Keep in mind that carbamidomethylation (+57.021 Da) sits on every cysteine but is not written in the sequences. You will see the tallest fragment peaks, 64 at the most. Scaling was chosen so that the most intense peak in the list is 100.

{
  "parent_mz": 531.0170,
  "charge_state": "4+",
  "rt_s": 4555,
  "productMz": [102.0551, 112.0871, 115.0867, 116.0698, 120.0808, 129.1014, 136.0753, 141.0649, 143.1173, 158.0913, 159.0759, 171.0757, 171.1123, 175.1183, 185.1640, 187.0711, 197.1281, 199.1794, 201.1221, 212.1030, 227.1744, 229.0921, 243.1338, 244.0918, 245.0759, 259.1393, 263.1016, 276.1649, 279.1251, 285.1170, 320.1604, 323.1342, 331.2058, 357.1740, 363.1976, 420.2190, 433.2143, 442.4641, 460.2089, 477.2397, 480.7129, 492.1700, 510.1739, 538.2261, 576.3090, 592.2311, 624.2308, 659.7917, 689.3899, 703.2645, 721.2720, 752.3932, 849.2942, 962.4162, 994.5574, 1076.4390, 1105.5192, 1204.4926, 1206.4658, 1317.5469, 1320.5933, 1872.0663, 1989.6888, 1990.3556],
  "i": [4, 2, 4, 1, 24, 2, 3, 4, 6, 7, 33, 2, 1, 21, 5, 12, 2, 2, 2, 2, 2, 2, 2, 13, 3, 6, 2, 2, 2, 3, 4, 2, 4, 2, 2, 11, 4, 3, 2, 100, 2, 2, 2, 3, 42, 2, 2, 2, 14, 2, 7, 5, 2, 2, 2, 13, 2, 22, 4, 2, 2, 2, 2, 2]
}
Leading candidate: DAGLEPNQIDEILLVGGSTR with an aluminium ion in place of three protons (+23.958 Da); the site is not settled, probability 90%
Observed mass: 2120.039 Da
Peaks accounted for: 102.0551 imm. E, 112.0871 imm. R-NH3, 143.1173 int GL-CO, 158.0913 y1-NH3+, 159.0759 a2+, 171.1123 int GL, 175.1183 y1+, 187.0711 b2+, 199.1794 int IL-CO, 212.1030 int PN, 227.1744 int IL, 243.1338 int EI, 244.0918 b3+, 245.0759 int DE, 259.1393 y2-NH3+, 276.1649 y2+, 357.1740 b4+, 363.1976 y3+, 420.2190 y4+, 460.2089 y5-NH3+, 477.2397 y5+, 492.1700 b5-H2O+, 510.1739 b5+, 576.3090 y6+, 689.3899 y7+, 703.2645 b7-H2O+, 721.2720 b7+, 962.4162 b9+, 1206.4658 b11+

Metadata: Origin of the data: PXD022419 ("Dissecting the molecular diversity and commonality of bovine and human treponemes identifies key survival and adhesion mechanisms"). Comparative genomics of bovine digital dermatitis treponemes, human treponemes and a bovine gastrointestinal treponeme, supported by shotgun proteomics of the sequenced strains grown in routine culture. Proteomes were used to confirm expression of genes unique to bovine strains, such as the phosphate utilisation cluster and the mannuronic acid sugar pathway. Recorded for this sample: material: cell pellet. Digestion enzyme: trypsin. Acquired on Q Exactive.